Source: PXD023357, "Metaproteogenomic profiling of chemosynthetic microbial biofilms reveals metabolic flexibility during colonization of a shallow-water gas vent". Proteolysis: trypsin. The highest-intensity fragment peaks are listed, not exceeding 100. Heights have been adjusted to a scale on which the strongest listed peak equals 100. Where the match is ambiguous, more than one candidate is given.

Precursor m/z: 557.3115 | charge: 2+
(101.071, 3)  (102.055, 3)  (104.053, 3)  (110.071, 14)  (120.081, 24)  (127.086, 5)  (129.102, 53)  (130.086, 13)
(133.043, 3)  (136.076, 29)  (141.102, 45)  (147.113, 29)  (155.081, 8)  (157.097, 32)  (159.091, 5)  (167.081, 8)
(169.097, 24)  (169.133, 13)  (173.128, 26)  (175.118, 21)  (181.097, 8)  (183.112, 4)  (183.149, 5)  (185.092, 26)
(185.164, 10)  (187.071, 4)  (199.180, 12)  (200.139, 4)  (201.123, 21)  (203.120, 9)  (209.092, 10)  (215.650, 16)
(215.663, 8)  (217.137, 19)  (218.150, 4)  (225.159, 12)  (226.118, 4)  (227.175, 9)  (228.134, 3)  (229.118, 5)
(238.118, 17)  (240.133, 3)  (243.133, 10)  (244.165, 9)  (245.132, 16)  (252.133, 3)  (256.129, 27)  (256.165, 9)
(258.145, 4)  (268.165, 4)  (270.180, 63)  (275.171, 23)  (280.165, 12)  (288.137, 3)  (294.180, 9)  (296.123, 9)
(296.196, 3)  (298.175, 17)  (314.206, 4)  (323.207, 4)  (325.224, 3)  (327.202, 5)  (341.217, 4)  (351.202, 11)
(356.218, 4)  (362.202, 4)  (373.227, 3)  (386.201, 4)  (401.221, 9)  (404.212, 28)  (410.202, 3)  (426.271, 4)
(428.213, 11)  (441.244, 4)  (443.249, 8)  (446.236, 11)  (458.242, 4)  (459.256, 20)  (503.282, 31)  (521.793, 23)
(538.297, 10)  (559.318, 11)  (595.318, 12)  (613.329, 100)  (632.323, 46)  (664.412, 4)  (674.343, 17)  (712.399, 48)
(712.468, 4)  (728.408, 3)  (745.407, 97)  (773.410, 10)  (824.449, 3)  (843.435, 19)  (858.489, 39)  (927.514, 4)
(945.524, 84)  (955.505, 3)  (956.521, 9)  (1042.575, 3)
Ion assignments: 147.113 y1 +K; 218.150 y2 +A; 275.171 y3 +G; 404.212 y4 +E; 503.282 y5 +V; 632.323 y6 +Q(+0.98); 745.407 y7 +L; 858.489 y8 +I; 945.524 y9 +S; 1042.575 y10 +P; 521.793 y10^2+; 169.097 b2 +AP; 256.129 b3 +S; 129.102 y1-H2O; 130.086 y1-NH3; 200.139 y2-H2O; 201.123 y2-NH3; 258.145 y3-NH3; 386.201 y4-H2O; 927.514 y9-H2O; 238.118 b3-H2O; 351.202 b4-H2O; 141.102 a2; 228.134 a3; 280.165 PSI-H2O internal; 296.196 SIL-H2O internal; 298.175 PSI internal; 314.206 SIL internal; 356.218 ILQ(+0.98) internal; 443.249 SILQ(+0.98) internal; 102.055 E immonium
Top candidate: APSILQ(+0.98)VEGAK (firm)
Molecular formula: C49H84N12O17
Calculated mass: 1112.6077 Da
Precursor error: +0.6 ppm
Bonds covered: 10 of 10
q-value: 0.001
Precursor neutral mass: 1112.608 Da
Stretches of unproven order: none